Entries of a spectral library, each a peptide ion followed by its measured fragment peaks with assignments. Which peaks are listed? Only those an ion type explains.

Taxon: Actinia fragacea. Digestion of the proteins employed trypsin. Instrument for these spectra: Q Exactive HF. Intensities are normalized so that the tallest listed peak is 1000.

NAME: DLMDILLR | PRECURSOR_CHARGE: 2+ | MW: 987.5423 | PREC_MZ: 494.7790
mz;Intensity;annotation
104.053;178;M immonium
158.092;27;y1-NH3
175.118;145;y1
201.123;1000;a2
229.117;235;b2
247.074;42;int(MD)
271.175;46;y2-NH3
288.202;58;y2
342.200;22;int(DIL)
360.156;52;b3
384.259;21;y3-NH3
401.285;155;y3
514.368;307;y4
612.367;23;y5-NH3
629.395;540;y5
760.435;597;y6
Chance of being right: 99%